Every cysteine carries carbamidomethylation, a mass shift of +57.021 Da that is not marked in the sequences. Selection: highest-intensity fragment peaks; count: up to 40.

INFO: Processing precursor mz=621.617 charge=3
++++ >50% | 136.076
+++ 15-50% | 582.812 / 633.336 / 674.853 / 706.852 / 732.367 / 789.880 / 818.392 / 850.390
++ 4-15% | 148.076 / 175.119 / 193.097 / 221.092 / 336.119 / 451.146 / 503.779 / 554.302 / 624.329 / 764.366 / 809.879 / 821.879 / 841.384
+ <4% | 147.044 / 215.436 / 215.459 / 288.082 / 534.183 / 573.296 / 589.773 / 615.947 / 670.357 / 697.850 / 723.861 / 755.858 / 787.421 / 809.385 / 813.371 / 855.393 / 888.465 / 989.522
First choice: YGDDM[Oxidation]TGTTTTLCVRR (confidence 99%)
Elemental formula: C74H123N23O29S2 | Calculated monoisotopic mass: 1861.8298 Da | Explained intensity: 94% | Backbone bonds with an ion: 9 of 15 | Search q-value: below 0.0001 | From protein: ferredoxin--NADP(+) reductase (Esi_0112_0005, D8LCX8) | Protein's organism: Ectocarpus siliculosus | Measured neutral mass: 1861.829 Da | Residues whose order the peaks leave open: T9-R15
Ions assigned: 136.076: imm. Y, 175.119: y1, 193.097: a2, 221.092: b2, 288.082: GDD internal, 336.119: b3, 451.146: b4, 503.779: y8 2+, 534.183: b5-CH4SO, 554.302: y9 2+, 573.296: y4-NH3, 582.812: y10 2+, 615.947: precursor-NH3 3+, 624.329: y11-H2O 2+, 633.336: y11 2+, 674.853: y12-CH4SO 2+, 697.850: y12-H2O 2+, 706.852: y12 2+, 732.367: y13-CH4SO 2+, 755.858: y13-NH3 2+, 764.366: y13 2+, 787.421: y6-NH3, 789.880: y14-CH4SO 2+, 813.371: y14-NH3 2+, 818.392: y15-CH4SO 2+, 821.879: y14 2+, 841.384: y15-H2O 2+, 850.390: y15 2+, 888.465: y7-NH3, 989.522: y8-NH3

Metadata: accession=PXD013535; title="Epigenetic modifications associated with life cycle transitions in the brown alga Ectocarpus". The biological source of the sample is Ectocarpus siliculosus. Sample details: strain: Ec32; material: histones from isolated nuclei; extract: acid-extracted histones, SDS-PAGE gel band, protease digest. The peptides come from proteins digested with trypsin. Fragmentation by HCD; spectra measured on Q Exactive HF-X.